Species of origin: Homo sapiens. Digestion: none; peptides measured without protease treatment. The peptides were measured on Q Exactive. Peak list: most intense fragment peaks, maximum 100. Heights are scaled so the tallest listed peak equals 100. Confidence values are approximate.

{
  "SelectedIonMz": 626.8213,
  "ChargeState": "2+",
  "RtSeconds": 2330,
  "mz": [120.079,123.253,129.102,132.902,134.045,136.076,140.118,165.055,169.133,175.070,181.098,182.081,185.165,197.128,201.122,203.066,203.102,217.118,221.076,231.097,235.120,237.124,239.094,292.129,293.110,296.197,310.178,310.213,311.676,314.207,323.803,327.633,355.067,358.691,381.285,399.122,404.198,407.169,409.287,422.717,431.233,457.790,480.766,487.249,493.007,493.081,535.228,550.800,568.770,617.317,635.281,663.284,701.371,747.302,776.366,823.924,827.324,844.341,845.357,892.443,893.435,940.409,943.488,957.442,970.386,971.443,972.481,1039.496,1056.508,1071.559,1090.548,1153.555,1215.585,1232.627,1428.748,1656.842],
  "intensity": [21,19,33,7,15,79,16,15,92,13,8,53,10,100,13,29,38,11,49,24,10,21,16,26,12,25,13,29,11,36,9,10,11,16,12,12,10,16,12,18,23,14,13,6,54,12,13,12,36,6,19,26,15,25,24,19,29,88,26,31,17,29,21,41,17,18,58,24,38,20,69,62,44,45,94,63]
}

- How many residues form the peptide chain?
  It contains 11 residues.

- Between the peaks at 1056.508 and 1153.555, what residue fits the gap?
  The gap comes to 97.047. The residue that fits is proline (P), residue mass 97.053.

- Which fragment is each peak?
  182.081 [y1 +Y]; 747.302 [y6]; 957.442 [y8 +LP]; 1056.508 [y9 +V]; 1153.555 [y10 +P]; 197.128 [b2 +VP]; 296.197 [b3 +V]; 1071.559 [b10]; 292.129 [y2-H2O]; 293.110 [y2-NH3]; 827.324 [y7-NH3]; 940.409 [y8-NH3]; 568.770 [y10-NH3(2+)]; 169.133 [a2]; 310.213 [internal PVL]; 407.169 [internal PHGD]; 535.228 [internal PHGDQ]; 663.284 [internal PHGDQQ]; 136.076 [imm(Y)]

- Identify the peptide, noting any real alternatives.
  VPVLPHGDQQY - secure

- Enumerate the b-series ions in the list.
  b2, b3 and b10.

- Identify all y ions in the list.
  y1, y6, y8, y9 and y10.

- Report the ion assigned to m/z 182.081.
  m/z 182.081 is assigned as y1, that is, the last residue (Y), charge 1+.